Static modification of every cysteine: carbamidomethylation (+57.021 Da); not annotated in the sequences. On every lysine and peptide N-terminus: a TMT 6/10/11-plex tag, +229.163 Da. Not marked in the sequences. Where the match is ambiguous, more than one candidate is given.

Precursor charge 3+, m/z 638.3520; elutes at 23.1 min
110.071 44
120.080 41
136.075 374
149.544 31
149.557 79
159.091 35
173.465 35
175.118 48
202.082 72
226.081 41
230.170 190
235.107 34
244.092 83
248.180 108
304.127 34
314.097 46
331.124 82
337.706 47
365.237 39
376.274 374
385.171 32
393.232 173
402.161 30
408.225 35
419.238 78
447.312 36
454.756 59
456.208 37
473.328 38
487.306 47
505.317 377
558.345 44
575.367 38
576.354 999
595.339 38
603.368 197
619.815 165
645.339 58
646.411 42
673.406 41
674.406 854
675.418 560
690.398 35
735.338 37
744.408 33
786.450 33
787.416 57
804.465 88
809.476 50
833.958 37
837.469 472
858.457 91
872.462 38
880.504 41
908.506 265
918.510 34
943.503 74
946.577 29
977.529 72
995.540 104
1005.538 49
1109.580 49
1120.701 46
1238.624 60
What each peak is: 376.274 y1 | 505.317 y2 | 576.354 y3 | 675.418 y4 | 804.465 y5 | 918.510 y6 | 1005.538 y7 | 393.232 b1 | 603.368 b3 | 674.406 b4 | 837.469 b5 | 908.506 b6 | 995.540 b7 | 1109.580 b8 | 1238.624 b9 | 487.306 y2-18 | 558.345 y3-18 | 786.450 y5-18 | 977.529 b7-18 | 365.237 a1 | 646.411 a4 | 809.476 a5 | 202.082 int. SN | 226.081 int. NE-18 | 235.107 int. AY | 244.092 int. NE | 331.124 int. SNE | 402.161 int. ASNE | 136.075 immonium Y | 230.170 intact tag
Rank 1: YPIAYASNEVAEK 0.99
Theoretical neutral mass: 1912.0348 Da
Precursor mass error: -0.3 ppm
Cleavages seen: 11 of 12
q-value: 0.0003
From protein: Glutathione S-transferase-like protein (CTHT_0066360, G0SGH6)
Protein positions: 43-55
Protein's organism: Chaetomium thermophilum
Measured neutral mass: 1912.034 Da
Order taken from the database: P2-I3

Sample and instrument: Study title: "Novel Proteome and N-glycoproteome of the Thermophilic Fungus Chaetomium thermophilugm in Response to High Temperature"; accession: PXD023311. The sample material stems from Thermochaetoides thermophila. The sample: strain: CGMCC 3.17990; material: mycelium; medium: CCM medium; time: 3 days growth; temperature: 30, 50 and 55 °C mixed in one TMT set; fraction: 12. Peptides were generated by digestion with trypsin. Measured on Q Exactive Plus (HCD).